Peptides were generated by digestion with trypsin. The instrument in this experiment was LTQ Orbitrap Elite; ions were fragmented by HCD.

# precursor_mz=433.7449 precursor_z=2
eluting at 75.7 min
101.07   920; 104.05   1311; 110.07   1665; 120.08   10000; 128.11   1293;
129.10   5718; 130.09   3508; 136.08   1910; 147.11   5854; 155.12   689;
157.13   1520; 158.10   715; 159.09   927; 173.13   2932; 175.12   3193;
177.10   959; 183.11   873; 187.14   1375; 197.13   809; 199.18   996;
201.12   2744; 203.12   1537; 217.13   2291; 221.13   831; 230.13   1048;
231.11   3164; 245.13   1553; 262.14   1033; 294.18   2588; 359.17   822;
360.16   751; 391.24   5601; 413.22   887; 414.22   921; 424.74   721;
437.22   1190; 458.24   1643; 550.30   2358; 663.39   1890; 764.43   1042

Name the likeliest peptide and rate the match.
QFTVPFK
Match confidence: highly likely

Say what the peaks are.
y1 at 147.11, y2 at 294.18, y3 at 391.24, y1-H2O at 129.10, y1-NH3 at 130.09, b3-H2O at 359.17, b3-NH3 at 360.16, b4-H2O at 458.24, a1 at 101.07, precursor-H2O++ at 424.74, imm. F at 120.08